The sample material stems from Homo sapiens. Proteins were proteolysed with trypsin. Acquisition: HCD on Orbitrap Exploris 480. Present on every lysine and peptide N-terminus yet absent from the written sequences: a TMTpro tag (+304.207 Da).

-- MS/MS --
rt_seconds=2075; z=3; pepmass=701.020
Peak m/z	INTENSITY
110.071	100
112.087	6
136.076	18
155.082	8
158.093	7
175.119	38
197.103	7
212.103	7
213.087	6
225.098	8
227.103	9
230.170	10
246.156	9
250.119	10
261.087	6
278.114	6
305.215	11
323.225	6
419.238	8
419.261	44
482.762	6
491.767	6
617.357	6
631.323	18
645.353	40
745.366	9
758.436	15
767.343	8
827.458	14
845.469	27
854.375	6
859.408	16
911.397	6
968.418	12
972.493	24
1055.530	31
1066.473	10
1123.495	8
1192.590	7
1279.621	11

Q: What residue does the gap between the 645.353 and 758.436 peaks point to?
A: Taking the difference yields 113.083, in agreement with leucine or isoleucine (L/I), residue mass 113.084.

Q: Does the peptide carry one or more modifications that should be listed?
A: Yes, modified as follows: oxidation on M7.

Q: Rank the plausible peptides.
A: NPEISHM[+15.9949]LNNPDIMR (prob. 99%)

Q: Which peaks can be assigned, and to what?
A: 175.119 y1, 631.323 y5, 745.366 y6, 859.408 y7, 972.493 y8, 419.261 b1, 645.353 b3, 758.436 b4, 845.469 b5, 491.767 b6(2+), 158.093 y1-NH3, 1055.530 y9-CH4SO, 1192.590 y10-CH4SO, 1279.621 y11-CH4SO, 827.458 b5-H2O, 482.762 b6-H2O(2+), 617.357 a3, 197.103 internal SH-CO, 212.103 internal NP, 213.087 internal PD, 225.098 internal SH, 227.103 internal PE, 110.071 imm H, 112.087 imm R-NH3, 305.215 whole tag

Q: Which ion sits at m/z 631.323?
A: The peak at m/z 631.323 belongs to y5, i.e. the last 5 residues (PDIMR), charge 1+.

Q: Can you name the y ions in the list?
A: y1, y5, y6, y7 and y8.